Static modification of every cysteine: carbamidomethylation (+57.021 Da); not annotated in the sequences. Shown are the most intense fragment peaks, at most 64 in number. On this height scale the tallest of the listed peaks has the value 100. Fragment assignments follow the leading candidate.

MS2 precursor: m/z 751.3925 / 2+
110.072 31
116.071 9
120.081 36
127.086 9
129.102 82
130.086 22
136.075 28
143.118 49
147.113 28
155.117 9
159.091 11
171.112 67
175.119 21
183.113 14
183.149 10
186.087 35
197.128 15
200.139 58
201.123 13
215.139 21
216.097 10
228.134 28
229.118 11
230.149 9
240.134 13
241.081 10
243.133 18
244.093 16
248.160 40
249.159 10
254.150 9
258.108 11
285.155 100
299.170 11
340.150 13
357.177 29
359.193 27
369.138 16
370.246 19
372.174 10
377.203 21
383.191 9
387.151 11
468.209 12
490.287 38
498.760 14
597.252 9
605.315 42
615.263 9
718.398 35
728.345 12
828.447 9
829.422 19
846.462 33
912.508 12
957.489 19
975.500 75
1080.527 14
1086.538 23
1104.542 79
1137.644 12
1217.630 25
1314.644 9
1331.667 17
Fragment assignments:
- y1+ +K, 147.113
- y2+ +T, 248.160
- y3+ +E, 377.203
- y4+ +L, 490.287
- y5+ +D, 605.315
- y6+ +L, 718.398
- y7+ +Q, 846.462
- y8+ +E, 975.500
- y9+ +E, 1104.542
- y10+ +L, 1217.630
- y11+ +N, 1331.667
- b2+ +VA, 171.112
- b3+ +N, 285.155
- y1-H2O+, 129.102
- y1-NH3+, 130.086
- y2-H2O+, 230.149
- y3-H2O+, 359.193
- y7-H2O+, 828.447
- y7-NH3+, 829.422
- y8-H2O+, 957.489
- y9-H2O+, 1086.538
- y11-NH3+, 1314.644
- a2+, 143.118
- int AN, 186.087
- int NL-CO, 200.139
- int LD-CO, 201.123
- int LE-CO, 215.139
- int NL, 228.134
- int LD, 229.118
- int LE, 243.133
- int EQ, 258.108
- int ANL, 299.170
- int NLE, 357.177
- int EEQ-H2O, 369.138
- int LEE, 372.174
- int EEQ, 387.151
Best match: VANLEEQLDLETK (very high)
PTMs: none | Chemical formula: C64H108N16O25 | Precursor mass error: +2.2 ppm | Explained intensity: 74% | Backbone bonds with an ion: 11 of 12 | Taxon: Dreissena polymorpha

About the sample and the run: The sample analysed here came from Dreissena polymorpha. Proteolysis: trypsin. Analysis was carried out on Q Exactive HF.